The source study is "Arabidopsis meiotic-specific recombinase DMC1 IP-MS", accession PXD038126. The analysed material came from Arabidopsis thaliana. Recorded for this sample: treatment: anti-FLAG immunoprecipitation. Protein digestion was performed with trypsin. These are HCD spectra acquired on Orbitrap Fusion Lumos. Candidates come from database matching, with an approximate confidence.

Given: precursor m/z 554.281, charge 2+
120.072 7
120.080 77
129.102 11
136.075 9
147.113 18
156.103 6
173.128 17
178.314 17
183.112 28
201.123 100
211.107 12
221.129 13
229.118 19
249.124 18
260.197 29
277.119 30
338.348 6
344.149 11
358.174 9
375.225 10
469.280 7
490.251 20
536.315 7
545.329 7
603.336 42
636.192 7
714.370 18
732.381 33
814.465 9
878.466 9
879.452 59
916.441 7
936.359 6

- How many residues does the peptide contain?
  Length: 9 residues.

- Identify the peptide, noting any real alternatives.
  * EVFEIDDLK (0.99)

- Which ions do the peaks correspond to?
  120.080: imm(F), 129.102: y1-H2O, 147.113: y1, 201.123: a2, 211.107: b2-H2O, 229.118: b2, 249.124: int(FE-CO), 260.197: y2, 277.119: int(FE), 358.174: b3-H2O, 375.225: y3, 490.251: y4, 603.336: y5, 714.370: y6-H2O, 732.381: y6, 879.452: y7

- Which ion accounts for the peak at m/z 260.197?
  The peak at m/z 260.197 comes from y2, that is, the last 2 residues (LK), charge 1+.

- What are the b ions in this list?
  b2.

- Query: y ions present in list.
  y1, y2, y3, y4, y5, y6 and y7.

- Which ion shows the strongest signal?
  What appears at m/z 201.123 is a2, namely the first 2 residues (EV), charge 1+, minus CO.